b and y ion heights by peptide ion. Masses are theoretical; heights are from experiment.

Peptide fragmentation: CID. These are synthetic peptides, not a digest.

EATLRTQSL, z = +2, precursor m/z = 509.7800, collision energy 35
201.087 = 23 b2
219.134 = 100 y2
286.164 = 2 b5(2+)
302.135 = 7 b3
336.687 = 2 b6(2+)
347.193 = 10 y3
359.216 = 5 y6(2+)
400.717 = 18 b7(2+)
409.740 = 22 y7(2+)
415.219 = 5 b4
444.233 = 66 b8(2+)
448.240 = 42 y4
571.320 = 20 b5
604.341 = 49 y5
672.367 = 9 b6
717.425 = 16 y6
800.426 = 55 b7
818.473 = 38 y7
887.458 = 8 b8
889.510 = 4 y8

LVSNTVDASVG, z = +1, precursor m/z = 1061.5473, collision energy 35
300.192 = 1 b3
333.177 = 1 y4
414.235 = 1 b4
448.204 = 1 y5
515.282 = 5 b5
547.272 = 2 y6
614.351 = 15 b6
648.320 = 6 y7
729.378 = 23 b7
762.363 = 3 y8
800.415 = 50 b8
849.395 = 9 y9
887.447 = 60 b9
948.463 = 1 y10
986.515 = 100 b10

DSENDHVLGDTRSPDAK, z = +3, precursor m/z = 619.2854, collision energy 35
203.066 = 2 b2
218.150 = 17 y2
259.134 = 1 y5(2+)
332.109 = 1 b3
333.177 = 1 y3
337.185 = 1 y6(2+)
387.709 = 38 y7(2+)
399.157 = 1 b7(2+)
430.230 = 2 y4
445.222 = 2 y8(2+)
446.152 = 2 b4
473.733 = 5 y9(2+)
484.209 = 2 b9(2+)
530.275 = 6 y10(2+)
541.723 = 2 b10(2+)
579.809 = 5 y11(2+)
592.247 = 7 b11(2+)
648.339 = 7 y12(2+)
670.297 = 3 b12(2+)
673.363 = 1 y6
698.238 = 3 b6
713.813 = 4 b13(2+)
762.874 = 15 y14(2+)
774.410 = 2 y7
797.306 = 6 b7
819.853 = 100 b15(2+)
827.395 = 8 y15(2+)
855.372 = 6 b16(2+)
889.437 = 1 y8
910.390 = 3 b8
946.459 = 1 y9
967.412 = 2 b9
1059.543 = 1 y10
1082.438 = 15 b10
1158.611 = 1 y11
1523.672 = 1 b14

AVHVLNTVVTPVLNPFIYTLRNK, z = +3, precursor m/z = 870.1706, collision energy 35
261.156 = 1 y2
308.172 = 2 b3
316.198 = 1 y5(2+)
317.687 = 1 b6(2+)
368.211 = 1 b7(2+)
407.240 = 3 b4
417.257 = 1 y3
454.272 = 1 y7(2+)
467.279 = 1 b9(2+)
520.324 = 3 b5
530.341 = 1 y4
566.330 = 1 b11(2+)
576.332 = 2 y9(2+)
615.864 = 1 b12(2+)
631.389 = 1 y5
633.354 = 1 y10(2+)
634.367 = 2 b6
672.406 = 2 b13(2+)
689.896 = 2 y11(2+)
729.427 = 3 b14(2+)
735.415 = 17 b7
739.430 = 7 y12(2+)
777.954 = 3 b15(2+)
787.956 = 20 y13(2+)
794.452 = 3 y6
834.483 = 10 b8
838.480 = 9 y14(2+)
851.488 = 100 b16(2+)
888.014 = 9 y15(2+)
907.536 = 1 y7
933.552 = 5 b9
937.549 = 6 y16(2+)
988.072 = 5 y17(2+)
989.562 = 1 b18(2+)
1034.599 = 4 b10
1045.094 = 12 y18(2+)
1054.604 = 3 y8
1096.628 = 2 b20(2+)
1101.636 = 12 y19(2+)
1151.170 = 2 y20(2+)
1151.657 = 8 y9
1174.678 = 3 b21(2+)
1219.700 = 1 y21(2+)
1230.720 = 1 b12
1231.700 = 1 b22(2+)
1265.700 = 2 y10
1343.805 = 1 b13
1378.784 = 1 y11
1457.848 = 1 b14
1477.853 = 1 y12
1574.905 = 2 y13
1675.953 = 1 y14
1701.969 = 1 b16
1775.021 = 1 y15

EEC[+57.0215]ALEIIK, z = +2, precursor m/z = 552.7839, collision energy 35
251.665 = 1 y4(2+)
259.092 = 3 b2
260.197 = 14 y2
373.281 = 24 y3
419.123 = 2 b3
423.741 = 25 y7(2+)
488.263 = 1 y8(2+)
490.160 = 1 b4
502.324 = 100 y4
603.244 = 2 b5
615.408 = 49 y5
686.445 = 28 y6
732.287 = 1 b6
845.371 = 1 b7
846.475 = 12 y7
958.455 = 3 b8
975.518 = 1 y8

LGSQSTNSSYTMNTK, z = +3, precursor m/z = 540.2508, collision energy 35
171.113 = 6 b2
247.126 = 1 y4(2+)
248.160 = 5 y2
258.145 = 6 b3
297.649 = 47 y5(2+)
362.203 = 6 y3
379.181 = 38 y6(2+)
386.203 = 14 b4
422.697 = 100 y7(2+)
466.213 = 33 y8(2+)
473.235 = 13 b5
493.244 = 31 y4
523.235 = 36 y9(2+)
574.283 = 7 b6
594.292 = 52 y5
617.274 = 12 y11(2+)
681.304 = 3 y12(2+)
688.326 = 17 b7
724.820 = 4 y13(2+)
753.330 = 7 y14(2+)
757.355 = 70 y6
775.358 = 13 b8
844.387 = 34 y7
862.390 = 24 b9
931.419 = 4 y8
1025.453 = 9 b10
1126.501 = 2 b11

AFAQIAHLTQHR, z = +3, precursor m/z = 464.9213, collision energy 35
175.119 = 1 y1
219.113 = 9 b2
271.146 = 1 y4(2+)
290.150 = 2 b3
312.178 = 1 y2
327.688 = 1 y5(2+)
370.198 = 1 b7(2+)
396.217 = 2 y6(2+)
418.208 = 1 b4
426.740 = 1 b8(2+)
431.736 = 6 y7(2+)
440.236 = 1 y3
477.264 = 1 b9(2+)
488.278 = 5 y8(2+)
531.293 = 1 b5
541.284 = 1 y4
541.293 = 1 b10(2+)
552.307 = 12 y9(2+)
587.826 = 100 y10(2+)
602.330 = 1 b6
609.823 = 1 b11(2+)
654.368 = 1 y5
661.360 = 5 y11(2+)
739.389 = 1 b7
791.427 = 1 y6
852.473 = 1 b8
862.464 = 1 y7
953.520 = 1 b9
975.548 = 1 y8
1081.579 = 1 b10

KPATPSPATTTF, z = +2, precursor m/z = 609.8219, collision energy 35
226.155 = 5 b2
267.134 = 52 y2
297.192 = 6 b3
340.192 = 1 b7(2+)
368.182 = 12 y3
375.711 = 2 b8(2+)
398.240 = 49 b4
426.235 = 15 b9(2+)
469.229 = 9 y4
476.759 = 10 b10(2+)
495.293 = 11 b5
527.282 = 100 b11(2+)
540.266 = 3 y5
582.325 = 68 b6
637.319 = 37 y6
679.377 = 2 b7
724.351 = 4 y7
750.414 = 34 b8
821.404 = 38 y8
851.462 = 53 b9
922.452 = 9 y9
952.510 = 81 b10
993.489 = 3 y10
1053.557 = 23 b11
1090.542 = 2 y11

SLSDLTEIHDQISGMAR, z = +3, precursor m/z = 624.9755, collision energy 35
201.123 = 3 b2
246.156 = 1 y2
261.129 = 1 y5(2+)
288.155 = 1 b3
317.671 = 1 y6(2+)
377.197 = 1 y3
381.700 = 1 y7(2+)
403.182 = 1 b4
434.218 = 2 y4
439.213 = 1 y8(2+)
507.743 = 5 y9(2+)
516.266 = 3 b5
521.250 = 6 y5
556.267 = 1 b10(2+)
564.285 = 8 y10(2+)
617.314 = 1 b6
620.296 = 1 b11(2+)
628.806 = 1 y11(2+)
634.334 = 1 y6
676.838 = 4 b12(2+)
679.330 = 24 y12(2+)
720.354 = 1 b13(2+)
735.872 = 10 y13(2+)
746.357 = 1 b7
748.865 = 1 b14(2+)
762.393 = 1 y7
793.386 = 12 y14(2+)
814.385 = 1 b15(2+)
836.902 = 100 y15(2+)
849.904 = 1 b16(2+)
859.441 = 1 b8
877.420 = 1 y8
893.444 = 1 y16(2+)
996.500 = 1 b9
1014.479 = 1 y9
1111.527 = 1 b10
1127.563 = 1 y10
1239.585 = 1 b11

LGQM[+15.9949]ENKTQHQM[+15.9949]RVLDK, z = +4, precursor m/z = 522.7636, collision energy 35
147.113 = 1 y1
171.113 = 17 b2
188.116 = 2 y3(2+)
259.814 = 1 y6(3+)
262.140 = 4 y2
299.171 = 11 b3
302.501 = 1 y7(3+)
348.187 = 2 y8(3+)
375.224 = 3 y3
389.218 = 3 y6(2+)
395.189 = 2 b10(3+)
409.197 = 2 b7(2+)
437.875 = 6 b11(3+)
446.207 = 13 b4
453.247 = 10 y7(2+)
467.254 = 18 y11(3+)
474.292 = 6 y4
486.887 = 36 b12(3+)
505.268 = 100 y12(3+)
523.750 = 1 b9(2+)
571.943 = 8 b14(3+)
575.249 = 12 b5
585.806 = 49 y9(2+)
630.393 = 4 y5
636.330 = 54 y10(2+)
656.309 = 8 b11(2+)
689.292 = 6 b6
700.377 = 15 y11(2+)
757.399 = 9 y12(2+)
777.429 = 3 y6
807.877 = 1 b13(2+)
817.387 = 10 b7
821.920 = 14 y13(2+)
857.412 = 5 b14(2+)
895.438 = 11 y14(2+)
905.487 = 3 y7
918.435 = 2 b8
1042.546 = 1 y8
1046.494 = 2 b9
1170.605 = 1 y9
1183.552 = 1 b10

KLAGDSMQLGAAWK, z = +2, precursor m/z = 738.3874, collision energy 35
242.186 = 7 b2
313.223 = 5 b3
333.192 = 27 y2
352.176 = 1 b7(2+)
370.245 = 4 b4
387.219 = 1 y7(2+)
404.229 = 18 y3
416.205 = 1 b8(2+)
452.739 = 1 y8(2+)
475.266 = 9 y4
485.272 = 36 b5
496.255 = 1 y9(2+)
501.258 = 2 b10(2+)
532.288 = 40 y5
536.776 = 4 b11(2+)
572.295 = 9 b12(2+)
572.304 = 9 b6
582.279 = 4 y11(2+)
617.798 = 3 y12(2+)
645.372 = 26 y6
665.335 = 13 b13(2+)
674.340 = 18 y13(2+)
703.344 = 15 b7
773.430 = 16 y7
831.403 = 17 b8
904.471 = 17 y8
944.487 = 24 b9
991.503 = 80 y9
1001.508 = 6 b10
1072.546 = 29 b11
1106.530 = 13 y10
1143.583 = 64 b12
1163.551 = 42 y11
1234.589 = 100 y12
1329.662 = 24 b13
1347.673 = 44 y13

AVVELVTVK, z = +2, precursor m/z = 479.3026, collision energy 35
147.113 = 1 y1
171.113 = 23 b2
246.181 = 2 y2
270.181 = 9 b3
347.229 = 20 y3
394.250 = 67 y7(2+)
399.224 = 6 b4
443.784 = 3 y8(2+)
446.297 = 15 y4
512.308 = 12 b5
559.381 = 15 y5
611.376 = 15 b6
688.424 = 34 y6
712.424 = 2 b7
787.492 = 100 y7
811.492 = 1 b8
886.561 = 1 y8

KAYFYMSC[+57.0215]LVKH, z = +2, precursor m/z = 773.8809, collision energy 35
284.172 = 9 y2
363.203 = 5 b3
372.197 = 1 y6(2+)
383.240 = 6 y3
402.691 = 2 b6(2+)
446.207 = 1 b7(2+)
496.324 = 3 y4
510.271 = 13 b4
519.249 = 3 y8(2+)
526.222 = 3 b8(2+)
592.783 = 7 y9(2+)
632.299 = 5 b10(2+)
656.355 = 11 y5
673.334 = 17 b5
674.315 = 31 y10(2+)
696.346 = 6 b11(2+)
709.833 = 53 y11(2+)
743.387 = 25 y6
804.375 = 12 b6
874.427 = 26 y7
891.407 = 6 b7
1037.491 = 30 y8
1051.438 = 7 b8
1164.522 = 23 b9
1184.559 = 13 y9
1263.590 = 90 b10
1347.622 = 10 y10
1391.685 = 100 b11
1418.660 = 6 y11

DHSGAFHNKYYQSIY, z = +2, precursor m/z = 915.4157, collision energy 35
295.165 = 1 y2
340.125 = 1 b3
382.197 = 1 y3
397.147 = 1 b4
468.184 = 3 b5
482.742 = 1 y7(2+)
510.256 = 1 y4
579.260 = 1 b10(2+)
608.293 = 1 y9(2+)
615.252 = 3 b6
660.791 = 1 b11(2+)
673.319 = 1 y5
681.828 = 1 y10(2+)
724.821 = 14 b12(2+)
745.857 = 1 y12(2+)
752.311 = 8 b7
768.337 = 16 b13(2+)
789.373 = 3 y13(2+)
824.879 = 100 b14(2+)
836.383 = 1 y6
857.902 = 24 y14(2+)
866.354 = 4 b8
964.477 = 2 y7
994.449 = 4 b9
1078.520 = 3 y8
1157.512 = 2 b10
1215.579 = 4 y9
1320.576 = 5 b11
1362.648 = 2 y10
1433.685 = 1 y11
1448.634 = 2 b12
1490.706 = 1 y12
1535.666 = 1 b13
1577.738 = 2 y13